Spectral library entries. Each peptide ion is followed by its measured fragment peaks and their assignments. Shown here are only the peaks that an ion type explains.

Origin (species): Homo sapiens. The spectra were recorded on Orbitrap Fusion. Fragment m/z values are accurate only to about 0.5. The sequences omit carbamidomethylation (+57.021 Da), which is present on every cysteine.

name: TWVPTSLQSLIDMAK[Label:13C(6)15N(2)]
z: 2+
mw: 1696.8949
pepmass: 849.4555
#1 [155.1, 55] <y(1)>
#2 [159.0, 53] <Imm-W>
#3 [226.1, 37] <y(2)>
#4 [260.1, 576] <a(2)>
#5 [270.1, 73] <b(2)-H2O>
#6 [288.1, 999] <b(2)>
#7 [357.2, 62] <y(3)>
#8 [387.2, 72] <b(3)>
#9 [472.2, 83] <y(4)>
#10 [656.4, 238] <y(12)^2>
#11 [698.3, 48] <y(6)>
#12 [785.4, 123] <y(7) or b(7)>
#13 [840.4, 78] <prec-H2O^2>
#14 [913.4, 112] <y(8) or b(8)>
#15 [1026.5, 76] <y(9)>
#16 [1027.5, 37] <y(9) M+1>
#17 [1113.5, 192] <y(10) or b(10)>
#18 [1214.6, 126] <y(11)>
#19 [1215.6, 71] <y(11) M+1>
#20 [1293.6, 46] <y(12)-H2O>
#21 [1311.6, 769] <y(12)>
#22 [1312.6, 439] <y(12) M+1>
#23 [1410.7, 73] <y(13)>
#24 [1411.7, 56] <y(13) M+1>
//
Match confidence: very high

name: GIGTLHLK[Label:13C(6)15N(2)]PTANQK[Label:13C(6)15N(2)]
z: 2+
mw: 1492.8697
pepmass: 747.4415
#1 [137.1, 568] <y(1)-H2O>
#2 [143.1, 445] <a(2)>
#3 [155.1, 206] <y(1)>
#4 [171.1, 270] <b(2)>
#5 [265.2, 184] <y(2)-H2O>
#6 [266.1, 376] <y(2)-NH3>
#7 [283.2, 199] <y(2)>
#8 [311.1, 273] <b(4)-H2O>
#9 [329.1, 227] <b(4)>
#10 [397.2, 335] <y(3)>
#11 [414.2, 169] <a(5)>
#12 [526.7, 432] <y(9)^2>
#13 [551.3, 291] <a(6) or y(5)-H2O>
#14 [561.3, 214] <b(6)-H2O>
#15 [579.3, 551] <b(6)>
#16 [580.2, 163] <b(6) M+1>
#17 [648.3, 182] <y(6)-H2O>
#18 [662.5, 420] <y(12)^2>
#19 [664.3, 290] <a(7)>
#20 [666.4, 999] <y(6)>
#21 [667.3, 316] <y(6) M+1>
#22 [692.4, 554] <b(7)>
#23 [693.4, 266] <b(7) M+1>
#24 [784.4, 218] <y(7)-H2O>
#25 [802.4, 714] <y(7)>
#26 [803.5, 194] <y(7) M+1>
#27 [828.5, 384] <b(8)>
#28 [915.5, 377] <y(8)>
#29 [916.5, 170] <y(8) M+1>
#30 [1035.5, 226] <y(9)-NH3>
#31 [1052.5, 534] <y(9)>
#32 [1053.5, 287] <y(9) M+1>
//
Match confidence: very high

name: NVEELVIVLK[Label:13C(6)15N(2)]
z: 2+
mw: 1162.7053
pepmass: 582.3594
#1 [137.1, 80] <y(1)-H2O>
#2 [155.1, 114] <y(1)>
#3 [186.1, 999] <a(2)>
#4 [197.1, 37] <b(2)-NH3>
#5 [214.1, 209] <b(2)>
#6 [250.2, 25] <y(2)-H2O>
#7 [268.2, 117] <y(2)>
#8 [325.2, 28] <b(3)-H2O>
#9 [326.1, 71] <b(3)-NH3>
#10 [343.2, 67] <b(3)>
#11 [367.3, 139] <y(3)>
#12 [368.2, 44] <y(3) M+1>
#13 [455.2, 60] <b(4)-NH3>
#14 [472.2, 73] <b(4)>
#15 [480.4, 143] <y(4)>
#16 [481.3, 59] <y(4) M+1>
#17 [579.4, 83] <y(5)>
#18 [585.3, 65] <b(5)>
#19 [692.5, 81] <y(6)>
#20 [693.5, 44] <y(6) M+1>
#21 [821.5, 113] <y(7)>
#22 [822.4, 52] <y(7) M+1>
#23 [932.5, 47] <y(8)-H2O>
#24 [950.6, 274] <y(8)>
#25 [951.6, 162] <y(8) M+1>
//
Match confidence: very high

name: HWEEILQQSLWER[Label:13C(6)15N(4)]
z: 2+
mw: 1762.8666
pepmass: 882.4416
#1 [159.0, 267] <Imm-W>
#2 [185.1, 268] <y(1)>
#3 [296.1, 784] <a(2)>
#4 [306.1, 165] <b(2)-H2O>
#5 [314.2, 123] <y(2)>
#6 [324.1, 845] <b(2)>
#7 [435.2, 224] <b(3)-H2O>
#8 [453.2, 126] <b(3)>
#9 [482.2, 103] <y(3)-H2O>
#10 [500.2, 134] <y(3)>
#11 [582.2, 228] <b(4)>
#12 [583.3, 111] <b(4) M+1>
#13 [613.3, 93] <y(4)>
#14 [667.3, 115] <a(5)>
#15 [695.3, 189] <b(5)>
#16 [700.3, 246] <y(5)>
#17 [810.4, 99] <y(6)-H2O>
#18 [828.4, 234] <y(6)>
#19 [873.7, 211] <prec-H2O^2>
#20 [956.4, 387] <y(7)>
#21 [957.4, 171] <y(7) M+1>
#22 [1069.5, 613] <y(8)>
#23 [1070.5, 264] <y(8) M+1>
#24 [1182.6, 353] <y(9)>
#25 [1183.6, 157] <y(9) M+1>
#26 [1311.6, 442] <y(10)>
#27 [1312.6, 253] <y(10) M+1>
#28 [1440.6, 999] <y(11)>
#29 [1441.6, 742] <y(11) M+1>
#30 [1626.7, 385] <y(12)>
#31 [1627.7, 429] <y(12) M+1>
//
Match confidence: very high

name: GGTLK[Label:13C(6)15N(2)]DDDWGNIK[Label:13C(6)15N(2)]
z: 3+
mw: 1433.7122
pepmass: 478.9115
#1 [137.1, 804] <y(1)-H2O>
#2 [155.1, 321] <y(1)>
#3 [159.0, 999] <Imm-W>
#4 [216.1, 107] <b(3)>
#5 [268.1, 180] <y(2)>
#6 [311.1, 93] <b(4)-H2O>
#7 [365.2, 95] <y(3)-NH3>
#8 [382.2, 115] <y(3)>
#9 [396.7, 62] <b(8)-H2O^2>
#10 [439.3, 734] <y(4)>
#11 [440.3, 149] <y(4) M+1>
#12 [518.3, 200] <b(10)-H2O^2>
#13 [553.8, 127] <y(9)^2>
#14 [625.3, 278] <y(5)>
#15 [678.2, 85] <b(7)-NH3>
#16 [792.4, 77] <b(8)-H2O>
#17 [810.3, 122] <b(8)>
#18 [970.4, 180] <y(8)>
#19 [971.3, 77] <y(8) M+1>
//
Match confidence: very high

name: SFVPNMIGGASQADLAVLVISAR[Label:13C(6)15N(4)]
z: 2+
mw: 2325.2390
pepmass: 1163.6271
#1 [185.2, 84] <y(1)>
#2 [207.1, 169] <a(2)>
#3 [235.0, 185] <b(2)>
#4 [325.1, 54] <y(3)-H2O>
#5 [343.1, 693] <y(3)>
#6 [456.2, 327] <y(4)>
#7 [457.2, 92] <y(4) M+1>
#8 [555.3, 168] <y(5)>
#9 [556.3, 51] <y(5) M+1>
#10 [624.3, 47] <y(12)-H2O^2>
#11 [668.5, 194] <y(6)>
#12 [669.4, 46] <y(6) M+1>
#13 [676.3, 59] <b(6)>
#14 [767.5, 110] <y(7)>
#15 [838.5, 132] <y(8)>
#16 [839.5, 64] <y(8) M+1>
#17 [951.6, 220] <y(9)>
#18 [952.6, 110] <y(9) M+1>
#19 [997.3, 308] <y(20)^2>
#20 [1046.7, 43] <y(21)^2>
#21 [1066.6, 145] <y(10)>
#22 [1067.6, 107] <y(10) M+1>
#23 [1137.7, 233] <y(11)>
#24 [1138.7, 131] <y(11) M+1>
#25 [1265.7, 127] <y(12)>
#26 [1266.7, 128] <y(12) M+1>
#27 [1352.7, 361] <y(13)>
#28 [1353.7, 332] <y(13) M+1>
#29 [1423.7, 110] <y(14)>
#30 [1424.7, 97] <y(14) M+1>
#31 [1480.8, 233] <y(15)>
#32 [1481.8, 224] <y(15) M+1>
#33 [1520.8, 55] <y(16)-NH3>
#34 [1537.8, 972] <y(16)>
#35 [1538.8, 999] <y(16) M+1>
#36 [1650.8, 265] <y(17)>
#37 [1651.8, 305] <y(17) M+1>
#38 [1781.9, 45] <y(18)>
#39 [1992.9, 60] <y(20)>
//
Match confidence: very high